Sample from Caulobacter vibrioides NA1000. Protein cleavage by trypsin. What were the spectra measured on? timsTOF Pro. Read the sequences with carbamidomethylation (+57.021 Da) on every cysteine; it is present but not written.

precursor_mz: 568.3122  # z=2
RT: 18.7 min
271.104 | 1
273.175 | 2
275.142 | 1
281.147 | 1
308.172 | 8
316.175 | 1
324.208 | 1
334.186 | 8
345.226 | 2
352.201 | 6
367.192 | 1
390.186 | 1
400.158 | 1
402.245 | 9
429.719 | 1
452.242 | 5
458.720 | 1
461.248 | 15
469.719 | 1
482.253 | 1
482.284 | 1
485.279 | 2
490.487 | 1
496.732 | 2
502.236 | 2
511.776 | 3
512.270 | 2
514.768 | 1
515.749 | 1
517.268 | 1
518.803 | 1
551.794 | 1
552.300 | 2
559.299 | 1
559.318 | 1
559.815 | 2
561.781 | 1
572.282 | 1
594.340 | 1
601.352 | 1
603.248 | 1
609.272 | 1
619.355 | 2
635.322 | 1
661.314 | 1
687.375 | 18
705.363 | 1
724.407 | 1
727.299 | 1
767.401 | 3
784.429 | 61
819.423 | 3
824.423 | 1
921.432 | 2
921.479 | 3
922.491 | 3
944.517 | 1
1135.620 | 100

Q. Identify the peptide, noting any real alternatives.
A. LTHPGIDGGLR
Reliability: near certain, 99%

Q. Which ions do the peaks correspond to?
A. y3 +GLR = 345.226, y4 +G = 402.245, y5 +D = 517.268, y7 +GI = 687.375, y8 +P = 784.429, y9 +H = 921.479, y9++ = 461.248, y10++ +T = 511.776, b3 +LTH = 352.201, b6 +PGI = 619.355, y8-NH3 = 767.401, y9-H2O++ = 452.242, b3-H2O = 334.186, b6-H2O = 601.352, a3 = 324.208, parent-H2O++ = 559.318, parent = 1135.620, y9 isotope = 922.491

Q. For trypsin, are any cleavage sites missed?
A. Missed sites: 0.

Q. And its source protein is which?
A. UDP-N-acetylglucosamine 4,6-dehydratase/UDP-D-quinovosamine 4-dehydrogenase (CCNA_03316, A0A0H3CEK5), residues 87 to 97.

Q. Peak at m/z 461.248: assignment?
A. m/z 461.248 is y9++: the last 9 residues (HPGIDGGLR), charge 2+.

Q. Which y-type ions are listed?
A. y3, y4, y5, y7, y8, y9 and y10.